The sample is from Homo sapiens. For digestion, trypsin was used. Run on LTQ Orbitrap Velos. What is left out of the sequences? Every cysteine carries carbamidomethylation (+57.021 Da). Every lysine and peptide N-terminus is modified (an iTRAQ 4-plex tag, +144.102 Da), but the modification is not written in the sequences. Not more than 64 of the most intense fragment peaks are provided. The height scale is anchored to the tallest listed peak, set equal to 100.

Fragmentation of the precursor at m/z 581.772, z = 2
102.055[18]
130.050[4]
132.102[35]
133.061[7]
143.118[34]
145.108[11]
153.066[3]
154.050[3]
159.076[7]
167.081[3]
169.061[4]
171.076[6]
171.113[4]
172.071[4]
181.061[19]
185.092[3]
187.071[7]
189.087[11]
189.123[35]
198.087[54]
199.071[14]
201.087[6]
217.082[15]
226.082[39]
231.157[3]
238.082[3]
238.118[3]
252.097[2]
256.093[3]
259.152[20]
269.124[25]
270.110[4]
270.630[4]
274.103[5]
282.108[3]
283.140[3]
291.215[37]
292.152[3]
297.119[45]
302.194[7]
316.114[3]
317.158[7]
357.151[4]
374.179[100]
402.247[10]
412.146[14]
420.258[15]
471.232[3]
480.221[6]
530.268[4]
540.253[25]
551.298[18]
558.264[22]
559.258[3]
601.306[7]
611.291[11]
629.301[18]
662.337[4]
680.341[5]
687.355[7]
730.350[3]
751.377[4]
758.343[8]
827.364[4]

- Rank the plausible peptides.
  - NDPSAESEGL | almost certain

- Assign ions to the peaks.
  374.18 → b2
132.10 → y1
189.12 → y2
540.25 → b4-H2O
558.26 → b4
259.15 → b1
102.06 → immonium E
629.30 → b5
611.29 → b5-H2O
145.11 → intact tag
758.34 → b6
601.31 → a5
274.10 → int. SEG
827.36 → b7-H2O
530.27 → a4
171.11 → y2-H2O
357.15 → b2-NH3
471.23 → b3
231.16 → a1
730.35 → a6
256.09 → int. SEG-H2O

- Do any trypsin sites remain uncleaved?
  Zero.

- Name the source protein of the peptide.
  Corrinoid adenosyltransferase MMAB (MMAB, Q96EY8), residues 241 to 250.